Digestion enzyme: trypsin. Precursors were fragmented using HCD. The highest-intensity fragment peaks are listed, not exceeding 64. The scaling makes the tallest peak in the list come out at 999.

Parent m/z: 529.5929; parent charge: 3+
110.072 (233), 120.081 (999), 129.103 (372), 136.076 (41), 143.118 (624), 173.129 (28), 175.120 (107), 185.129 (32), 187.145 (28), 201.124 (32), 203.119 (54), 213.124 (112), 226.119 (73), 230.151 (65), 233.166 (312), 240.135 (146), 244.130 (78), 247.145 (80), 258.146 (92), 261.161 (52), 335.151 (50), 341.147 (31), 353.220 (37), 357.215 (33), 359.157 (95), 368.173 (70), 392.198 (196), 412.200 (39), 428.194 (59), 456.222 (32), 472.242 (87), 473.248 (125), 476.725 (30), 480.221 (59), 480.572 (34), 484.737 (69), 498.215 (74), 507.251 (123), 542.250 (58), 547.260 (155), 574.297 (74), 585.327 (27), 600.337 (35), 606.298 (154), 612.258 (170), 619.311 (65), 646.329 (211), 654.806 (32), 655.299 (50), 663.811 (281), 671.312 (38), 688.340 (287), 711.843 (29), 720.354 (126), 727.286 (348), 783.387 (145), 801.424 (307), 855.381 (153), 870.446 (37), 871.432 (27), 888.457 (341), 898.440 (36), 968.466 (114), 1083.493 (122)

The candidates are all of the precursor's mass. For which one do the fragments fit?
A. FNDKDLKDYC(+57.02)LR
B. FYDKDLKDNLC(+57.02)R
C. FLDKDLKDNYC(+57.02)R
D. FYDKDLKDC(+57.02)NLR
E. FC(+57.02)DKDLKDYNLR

It is C, FLDKDLKDNYC(+57.02)R. Counting the matched b and y ions gives 2 for A, 3 for B, 16 for C, 3 for D and 2 for E.

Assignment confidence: almost certain, 99%
Peak labels: 120.08: immonium F; 136.08: immonium Y; 175.12: y1+; 233.17: a2+; 244.13: b4-NH3++; 261.16: b2+; 335.15: y2+; 357.22: internal LDK; 359.16: internal DKD; 428.19: y6++; 472.24: internal LDKD; 480.57: y11+++; 484.74: y7++; 498.22: y3+; 542.25: y8++; 606.30: y9++; 612.26: y4+; 619.31: b5+; 654.81: y10-H2O++; 655.30: y10-NH3++; 663.81: y10++; 711.84: y11-NH3++; 720.35: y11++; 727.29: y5+; 855.38: y6+; 968.47: y7+; 1083.49: y8+